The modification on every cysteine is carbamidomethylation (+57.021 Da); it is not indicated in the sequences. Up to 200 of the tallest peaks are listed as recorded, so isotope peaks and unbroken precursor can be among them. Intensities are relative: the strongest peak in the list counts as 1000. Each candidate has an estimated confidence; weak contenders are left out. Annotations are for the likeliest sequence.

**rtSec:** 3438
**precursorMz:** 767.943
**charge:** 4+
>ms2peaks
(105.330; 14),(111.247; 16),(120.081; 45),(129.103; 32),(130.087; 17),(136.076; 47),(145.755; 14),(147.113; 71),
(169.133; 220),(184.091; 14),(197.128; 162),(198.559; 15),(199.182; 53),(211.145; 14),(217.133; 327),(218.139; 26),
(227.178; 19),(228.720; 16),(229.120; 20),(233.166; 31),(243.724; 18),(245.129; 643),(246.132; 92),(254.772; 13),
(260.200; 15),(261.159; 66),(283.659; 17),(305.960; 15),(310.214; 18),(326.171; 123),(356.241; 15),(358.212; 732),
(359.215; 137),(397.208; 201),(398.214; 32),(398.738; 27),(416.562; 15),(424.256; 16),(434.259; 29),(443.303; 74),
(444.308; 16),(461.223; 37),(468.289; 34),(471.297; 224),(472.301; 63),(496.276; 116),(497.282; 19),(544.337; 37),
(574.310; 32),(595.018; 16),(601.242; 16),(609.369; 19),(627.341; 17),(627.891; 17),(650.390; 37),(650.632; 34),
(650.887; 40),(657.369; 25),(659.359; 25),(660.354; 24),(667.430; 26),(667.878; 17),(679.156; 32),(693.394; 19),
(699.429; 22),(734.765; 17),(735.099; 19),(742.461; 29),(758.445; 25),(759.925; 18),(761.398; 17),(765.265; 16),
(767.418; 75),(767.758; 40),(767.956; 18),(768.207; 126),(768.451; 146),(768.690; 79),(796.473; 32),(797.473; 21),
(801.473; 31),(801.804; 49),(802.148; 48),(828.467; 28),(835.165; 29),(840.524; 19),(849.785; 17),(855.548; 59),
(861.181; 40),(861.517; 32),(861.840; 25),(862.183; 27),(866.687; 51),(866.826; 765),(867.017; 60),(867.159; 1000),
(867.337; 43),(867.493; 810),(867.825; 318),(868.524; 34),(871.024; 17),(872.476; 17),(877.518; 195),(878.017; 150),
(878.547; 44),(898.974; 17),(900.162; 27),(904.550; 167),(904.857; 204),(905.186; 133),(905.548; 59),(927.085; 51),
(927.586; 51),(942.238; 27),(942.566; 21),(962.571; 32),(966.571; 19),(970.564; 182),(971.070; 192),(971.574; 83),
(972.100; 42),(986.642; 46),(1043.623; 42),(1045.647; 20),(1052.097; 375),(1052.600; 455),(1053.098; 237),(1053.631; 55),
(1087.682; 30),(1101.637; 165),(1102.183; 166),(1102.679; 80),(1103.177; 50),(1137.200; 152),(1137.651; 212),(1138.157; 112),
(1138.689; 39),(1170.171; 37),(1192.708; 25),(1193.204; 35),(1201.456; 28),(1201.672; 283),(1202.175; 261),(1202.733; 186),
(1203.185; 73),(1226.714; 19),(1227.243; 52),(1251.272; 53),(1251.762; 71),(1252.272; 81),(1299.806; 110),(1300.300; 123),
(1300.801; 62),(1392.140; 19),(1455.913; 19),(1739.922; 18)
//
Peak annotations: 147.113 (y1 +K), 260.200 (y2 +L), 544.337 (y10++), 877.518 (y17++), 970.564 (y19++ +SV), 1052.097 (y20++ +Y), 1101.637 (y21++ +V), 734.765 (y21+++), 758.445 (y22+++ +A), 1201.672 (y23++ +E), 866.826 (y25+++ +PV), 245.129 (b2 +PF), 358.212 (b3 +L), 471.297 (b4 +L), 667.430 (b6 +PV), 796.473 (b7 +E), 966.571 (b9 +AV), 129.103 (y1-H2O), 130.087 (y1-NH3), 868.524 (y17-H2O++), 217.133 (a2), 443.303 (a4), 169.133 (internal PV-CO), 197.128 (internal PV), 199.182 (internal LL-CO), 211.145 (internal LP), 227.178 (internal LL), 229.120 (internal VE), 233.166 (internal FL-CO), 261.159 (internal FL), 310.214 (internal LPV), 326.171 (internal PVE), 397.208 (internal PVEA), 496.276 (internal PVEAV), 120.081 (imm F), 136.076 (imm Y), 218.139 (a2 13C), 246.132 (b2 13C), 359.215 (b3 13C), 398.214 (internal PVEA 13C), 444.308 (a4 13C), 472.301 (b4 13C), 497.282 (internal PVEAV 13C), 735.099 (y21+++ 13C), 797.473 (b7 13C), 867.159 (y25+++ 13C), 867.493 (y25+++ 13C2), 867.825 (y25+++ 13C3), 878.017 (y17++ 13C), 971.070 (y19++ 13C), 971.574 (y19++ 13C2), 1052.600 (y20++ 13C), 1053.098 (y20++ 13C2), 1202.175 (y23++ 13C)
Leading candidate: PFLLPVEAVYSVPGRGTVVTGTLERGILK
Reliability: high, 90%
Calculated monoisotopic mass: 3067.7434 Da
Matched intensity: 66%
Bonds covered: 12 of 28
Protein: Elongation factor Tu, mitochondrial (TUFM, P49411)
Residues: 260-288
Species: Homo sapiens

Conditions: The sample was taken from Homo sapiens. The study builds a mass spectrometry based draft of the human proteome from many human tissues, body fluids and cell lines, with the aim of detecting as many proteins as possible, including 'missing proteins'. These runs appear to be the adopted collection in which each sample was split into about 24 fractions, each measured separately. Proteins were subjected to digestion with trypsin. Fragmentation technique: HCD.